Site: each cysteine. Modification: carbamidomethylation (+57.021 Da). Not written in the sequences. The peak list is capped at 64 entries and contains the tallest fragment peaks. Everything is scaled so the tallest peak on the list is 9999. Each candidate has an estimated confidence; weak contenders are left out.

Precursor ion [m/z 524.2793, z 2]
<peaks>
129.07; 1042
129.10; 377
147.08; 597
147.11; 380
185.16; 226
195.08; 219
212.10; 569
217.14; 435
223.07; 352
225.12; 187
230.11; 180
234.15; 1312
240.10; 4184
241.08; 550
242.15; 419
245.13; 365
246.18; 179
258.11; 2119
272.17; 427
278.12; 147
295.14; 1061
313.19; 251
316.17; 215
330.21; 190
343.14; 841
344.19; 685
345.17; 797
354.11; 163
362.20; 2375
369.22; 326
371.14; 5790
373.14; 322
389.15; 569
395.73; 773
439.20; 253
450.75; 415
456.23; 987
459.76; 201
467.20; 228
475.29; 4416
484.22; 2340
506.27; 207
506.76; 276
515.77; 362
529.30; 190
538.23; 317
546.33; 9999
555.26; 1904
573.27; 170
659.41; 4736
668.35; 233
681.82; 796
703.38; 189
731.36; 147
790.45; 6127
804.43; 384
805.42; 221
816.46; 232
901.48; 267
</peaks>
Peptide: EQMLAIQSK, very strong, 99%
Monoisotopic mass: 1046.5430 Da
Matched intensity: 83%
Backbone bonds with an ion: 8 of 8
Measured neutral mass: 1046.544 Da
Marked peaks: 147.11 [y(1) +K]; 234.15 [y(2) +S]; 362.20 [y(3) +Q]; 475.29 [y(4) +I]; 546.33 [y(5) +A]; 659.41 [y(6) +L]; 330.21 [y(6)++]; 790.45 [y(7) +M]; 395.73 [y(7)++]; 459.76 [y(8)++ +Q]; 258.11 [b(2) +EQ]; 389.15 [b(3) +M]; 573.27 [b(5) +LA]; 129.10 [y(1)-H2O]; 344.19 [y(3)-H2O]; 345.17 [y(3)-NH3]; 529.30 [y(5)-NH3]; 901.48 [y(8)-NH3]; 450.75 [y(8)-H2O++]; 240.10 [b(2)-H2O]; 241.08 [b(2)-NH3]; 371.14 [b(3)-H2O]; 484.22 [b(4)-H2O]; 555.26 [b(5)-H2O]; 668.35 [b(6)-H2O]; 230.11 [a(2)]; 515.77 [parent-NH3++]; 217.14 [internal ML-CO]; 242.15 [internal IQ]; 245.13 [internal ML]; 313.19 [internal AIQ]; 316.17 [internal MLA]

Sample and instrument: organism=Homo sapiens. Ions fragmented via HCD.